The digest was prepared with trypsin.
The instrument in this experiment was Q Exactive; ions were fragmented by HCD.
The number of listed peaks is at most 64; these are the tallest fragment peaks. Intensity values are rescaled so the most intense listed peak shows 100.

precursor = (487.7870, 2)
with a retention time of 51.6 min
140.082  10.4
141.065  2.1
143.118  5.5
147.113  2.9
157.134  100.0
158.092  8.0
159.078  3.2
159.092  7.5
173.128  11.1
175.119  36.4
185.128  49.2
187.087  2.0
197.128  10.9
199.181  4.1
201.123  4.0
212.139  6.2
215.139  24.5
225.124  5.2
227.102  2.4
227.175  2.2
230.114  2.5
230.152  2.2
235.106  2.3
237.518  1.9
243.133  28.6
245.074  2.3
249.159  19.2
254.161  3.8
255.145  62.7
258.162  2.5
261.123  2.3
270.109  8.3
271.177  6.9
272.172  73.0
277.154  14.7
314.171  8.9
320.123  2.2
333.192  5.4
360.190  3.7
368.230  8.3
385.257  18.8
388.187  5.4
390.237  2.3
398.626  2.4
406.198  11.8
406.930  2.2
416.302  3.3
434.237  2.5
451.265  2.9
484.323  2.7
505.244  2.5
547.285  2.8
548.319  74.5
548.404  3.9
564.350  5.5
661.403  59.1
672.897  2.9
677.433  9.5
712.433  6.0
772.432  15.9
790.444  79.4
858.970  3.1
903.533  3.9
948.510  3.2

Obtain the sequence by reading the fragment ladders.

The neutral mass is 973.559 Da for the 2+ precursor at m/z 487.7870.

Reading the y ions from the C-terminus, with water plus a proton (19.018) as the start:
y1 175.119: +156.101 = R
y2 272.172: +97.053 = P
y3 385.257: +113.085 = L/I
y4 548.319: +163.062 = Y
y5 661.403: +113.084 = L/I
y6 790.444: +129.041 = E
y7 903.533: +113.089 = L/I
What remains between the final y ion and the whole peptide (MH+)? 71.03 = A

b ions: N-terminus first, starting mass one proton (1.007):
b2 185.128: +184.121 = tentatively A + L/I, order unknown
b3 314.171: +129.043 = E

The peptide ALELYIPR is the match, with a theoretical mass of 973.560 Da. These steps cannot tell L from I.

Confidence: 99%
Peaks accounted for: a2 = 157.134, y1-17 = 158.092, y1 = 175.119, b2 = 185.128, int. LE-28 = 215.139, int. LE-18 = 225.124, int. LE = 243.133, int. LY-28 = 249.159, y2-18 = 254.161, y2-17 = 255.145, y2 = 272.172, int. LY = 277.154, b3 = 314.171, y3-17 = 368.230, y3 = 385.257, int. ELY-18 = 388.187, int. LYI = 390.237, int. ELY = 406.198, y4 = 548.319, y5 = 661.403, y6-18 = 772.432, y6 = 790.444, y7 = 903.533